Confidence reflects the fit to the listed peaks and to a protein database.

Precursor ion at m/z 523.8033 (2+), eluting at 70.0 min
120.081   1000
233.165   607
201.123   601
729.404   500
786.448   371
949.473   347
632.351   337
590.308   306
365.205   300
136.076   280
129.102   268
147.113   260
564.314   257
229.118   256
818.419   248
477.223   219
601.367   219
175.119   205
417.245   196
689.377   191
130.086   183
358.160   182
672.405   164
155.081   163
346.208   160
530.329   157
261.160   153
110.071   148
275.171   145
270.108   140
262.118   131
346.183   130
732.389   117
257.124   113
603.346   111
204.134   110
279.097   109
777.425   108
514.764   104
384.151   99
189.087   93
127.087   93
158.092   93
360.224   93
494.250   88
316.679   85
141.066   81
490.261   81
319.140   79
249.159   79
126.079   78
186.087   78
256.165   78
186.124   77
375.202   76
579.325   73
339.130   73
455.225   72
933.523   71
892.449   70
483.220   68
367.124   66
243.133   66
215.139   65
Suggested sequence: LFNAALAAAGK (very high, 99%)
Molecular formula: C48H79N13O13 | Calculated mass: 1045.5920 Da | Mass error: +0.0 ppm | Intensity explained: 38% | Neutral mass: 1045.592 Da
Peaks accounted for: 120.081 -> imm F | 129.102 -> y(1)-H2O | 130.086 -> y(1)-NH3 | 147.113 -> y(1) | 186.124 -> y(2)-H2O | 204.134 -> y(2) | 233.165 -> a(2) | 256.165 -> internal AAL | 257.124 -> internal NAA | 261.160 -> b(2) | 275.171 -> y(3) | 346.208 -> y(4) | 375.202 -> b(3) | 417.245 -> y(5) | 530.329 -> y(6) | 601.367 -> y(7) | 672.405 -> y(8) | 786.448 -> y(9) | 933.523 -> y(10)
Likely also present: DIEVIMGGGR, 2+, precursor 523.77. Ions: 175.119 -> y(1) | 229.118 -> b(2) | 346.183 -> y(4) | 358.160 -> b(3) | 477.223 -> y(5) | 590.308 -> y(6) | 689.377 -> y(7) | 818.419 -> y(8)

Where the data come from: Taxon: Bos taurus. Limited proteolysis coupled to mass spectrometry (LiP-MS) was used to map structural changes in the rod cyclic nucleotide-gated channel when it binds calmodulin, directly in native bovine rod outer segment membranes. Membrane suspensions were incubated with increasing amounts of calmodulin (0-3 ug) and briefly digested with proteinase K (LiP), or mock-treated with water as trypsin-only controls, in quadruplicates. Experimental condition: material: rod outer segment membranes. The protease used was trypsin. The mass spectrometer used was Orbitrap Exploris 480, with HCD as the fragmentation method.